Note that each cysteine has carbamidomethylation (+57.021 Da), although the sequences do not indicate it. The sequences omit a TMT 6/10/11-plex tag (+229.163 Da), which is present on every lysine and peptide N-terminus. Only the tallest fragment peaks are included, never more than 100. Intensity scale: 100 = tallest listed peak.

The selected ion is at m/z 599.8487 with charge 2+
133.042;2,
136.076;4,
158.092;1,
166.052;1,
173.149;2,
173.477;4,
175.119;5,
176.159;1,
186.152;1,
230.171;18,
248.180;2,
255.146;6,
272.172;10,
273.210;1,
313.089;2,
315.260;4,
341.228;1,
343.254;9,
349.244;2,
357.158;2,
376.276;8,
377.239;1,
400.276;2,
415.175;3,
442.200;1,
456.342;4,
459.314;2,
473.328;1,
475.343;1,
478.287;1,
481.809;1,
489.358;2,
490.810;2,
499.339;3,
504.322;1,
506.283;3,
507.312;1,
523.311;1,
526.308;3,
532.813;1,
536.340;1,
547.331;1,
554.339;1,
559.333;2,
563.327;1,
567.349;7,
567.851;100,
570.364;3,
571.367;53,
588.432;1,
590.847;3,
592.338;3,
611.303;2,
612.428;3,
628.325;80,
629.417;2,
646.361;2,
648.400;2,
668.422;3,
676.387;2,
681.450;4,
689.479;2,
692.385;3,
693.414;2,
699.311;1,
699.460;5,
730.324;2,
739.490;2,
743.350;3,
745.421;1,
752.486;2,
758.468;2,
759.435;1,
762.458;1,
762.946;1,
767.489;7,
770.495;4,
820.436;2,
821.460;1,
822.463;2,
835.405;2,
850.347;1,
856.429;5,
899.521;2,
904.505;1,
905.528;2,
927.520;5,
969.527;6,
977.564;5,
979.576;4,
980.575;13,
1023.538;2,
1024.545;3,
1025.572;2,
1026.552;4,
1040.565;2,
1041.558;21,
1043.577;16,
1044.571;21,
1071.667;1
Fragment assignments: y(1) +R 175.119; y(2) +P 272.172; y(5) +PVC 628.325; y(6) +D 743.350; y(7) +I 856.429; b(1) +L 343.254; b(2) +I 456.342; b(3) +D 571.367; b(4) +P 668.422; b(5) +V 767.489; b(6) +C 927.520; y(1)-NH3 158.092; y(2)-NH3 255.146; y(3)-NH3 415.175; y(5)-NH3 611.303; a(1) 315.260; a(5) 739.490; a(6) 899.521; parent-H2O²⁺ 590.847; internal-PVC 357.158; immonium C(cam) 133.042; whole tag 230.171
Top candidate: LIDPVCPR, strong, 90%
Formula: C50[13C]4H92N13[15N]O14S
Monoisotopic mass: 1197.6743 Da
Intensity explained: 41%
Cleavages seen: 7 of 7
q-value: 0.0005
Protein match: glutamate--tRNA ligase (CHLRE_11g467547v5, A8JF35)
Residues: 541-548
Taxon: Chlamydomonas reinhardtii
Measured neutral mass: 1197.683 Da

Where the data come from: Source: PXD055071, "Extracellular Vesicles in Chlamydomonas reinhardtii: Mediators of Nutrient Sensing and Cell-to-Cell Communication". Sampled organism(s): Chlamydomonas reinhardtii. Sample conditions: material: extracellular vesicles from culture medium. Cleaved with trypsin. The instrument in this experiment was Orbitrap Fusion; ions were fragmented by HCD.